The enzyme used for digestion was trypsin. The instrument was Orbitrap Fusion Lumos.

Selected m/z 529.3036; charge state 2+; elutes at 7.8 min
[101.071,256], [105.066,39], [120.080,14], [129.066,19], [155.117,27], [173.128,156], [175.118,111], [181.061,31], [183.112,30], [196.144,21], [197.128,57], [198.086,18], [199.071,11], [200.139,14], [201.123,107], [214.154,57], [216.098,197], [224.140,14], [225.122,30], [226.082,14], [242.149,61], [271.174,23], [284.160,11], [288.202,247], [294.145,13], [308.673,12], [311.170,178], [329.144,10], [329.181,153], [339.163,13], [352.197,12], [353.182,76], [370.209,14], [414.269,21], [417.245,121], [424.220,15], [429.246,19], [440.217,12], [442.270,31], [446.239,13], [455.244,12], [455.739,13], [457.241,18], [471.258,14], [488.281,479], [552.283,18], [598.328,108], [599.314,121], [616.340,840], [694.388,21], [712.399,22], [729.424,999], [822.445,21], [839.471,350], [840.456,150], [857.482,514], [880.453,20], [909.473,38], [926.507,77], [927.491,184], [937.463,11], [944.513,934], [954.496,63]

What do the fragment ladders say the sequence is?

For the precursor at m/z 529.3036 in charge state 2+, the neutral mass is 1056.593 Da.

y ladder, starting at 19.018 for water plus a proton, read from the C-terminus:
y1 175.118: +156.100 = R
y2 288.202: +113.084 = L/I
y3 417.245: +129.043 = E
y4 488.281: +71.036 = A
y5 616.340: +128.059 = Q
y6 729.424: +113.084 = L/I
y7 857.482: +128.058 = Q
y8 944.513: +87.031 = S
From the end of the y ladder to the whole peptide (MH+): 113.09 = L/I

The b ladder begins at 1.007 (a proton) and is read from the N-terminus:
b2 201.123: +200.116 = tentatively L/I + S, or T + V, order unknown
b3 329.181: +128.058 = Q

Peptide match ISQLQAELR; calc. mass 1056.593 Da. The mass differences alone cannot distinguish L from I.

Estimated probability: 99%
Fragment ions:
imm. Q 101.071
a2 173.128
y1 175.118
b2-H2O 183.112
int SQ-H2O 198.086
b2 201.123
int QL-CO 214.154
int SQ 216.098
int QL 242.149
y2-NH3 271.174
y2 288.202
y5^2 308.673
b3-H2O 311.170
int QAE 329.144
b3 329.181
int QLQ 370.209
y3 417.245
y7^2 429.246
int SQLQ 457.241
y4-NH3 471.258
y4 488.281
y5-H2O 598.328
y5-NH3 599.314
y5 616.340
y6-NH3 712.399
y6 729.424
y7-H2O 839.471
y7-NH3 840.456
y7 857.482
y8-H2O 926.507
y8-NH3 927.491
y8 944.513